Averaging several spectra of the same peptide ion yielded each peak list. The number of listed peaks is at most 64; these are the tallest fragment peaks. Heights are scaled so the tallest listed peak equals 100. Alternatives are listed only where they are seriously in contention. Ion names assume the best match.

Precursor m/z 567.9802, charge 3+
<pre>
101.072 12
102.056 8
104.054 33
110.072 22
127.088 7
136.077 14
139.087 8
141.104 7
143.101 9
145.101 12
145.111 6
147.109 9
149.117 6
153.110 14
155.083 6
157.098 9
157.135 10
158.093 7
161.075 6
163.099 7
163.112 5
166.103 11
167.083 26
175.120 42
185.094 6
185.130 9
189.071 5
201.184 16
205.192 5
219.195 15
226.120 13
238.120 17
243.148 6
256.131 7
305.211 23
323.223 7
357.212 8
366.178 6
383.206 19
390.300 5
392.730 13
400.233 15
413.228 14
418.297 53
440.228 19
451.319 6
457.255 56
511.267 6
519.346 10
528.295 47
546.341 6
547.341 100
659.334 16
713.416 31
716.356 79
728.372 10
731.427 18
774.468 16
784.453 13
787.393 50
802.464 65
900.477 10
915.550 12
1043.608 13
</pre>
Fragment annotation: y1 +R 175.12, y3 +PQ 400.23, y4 +G 457.26, y5 +A 528.30, y6 +M 659.33, y7 +G 716.36, y8 +A 787.39, y9 +L 900.48, b1 +(itraq8)-L 418.30, b2 +E 547.34, b4 +PS 731.43, b5 +A 802.46, b6 +L 915.55, b8 +AG 1043.61, y1-NH3 158.09, y3-NH3 383.21, y4-NH3 440.23, y5-NH3 511.27, b4-H2O 713.42, b5-H2O 784.45, a1 390.30, a2 519.35, a5 774.47, int GP-CO 127.09, int GP 155.08, int PS-CO 157.10, int AL-CO 157.14, int GM-CO 161.08, int PS-H2O 167.08, int PS 185.09, int AL 185.13, int GM 189.07, int PQ 226.12, int PSA-H2O 238.12, int PSA 256.13, imm Q 101.07, imm E 102.06, imm M 104.05, tag ion 305.21
Likeliest peptide: (itraq8)-LEPSALAGMAGPQR (prob. 99%)
Formula: C66[13C]7H124N21[15N]O22S; Calculated mass: 1700.9186 Da; Explained intensity: 79%; From protein: D-serine dehydratase (dsdA, P00926); Order taken from the database: P3-S4, P12-Q13

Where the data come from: The sample material stems from Escherichia coli. Precursor fragmentation: HCD.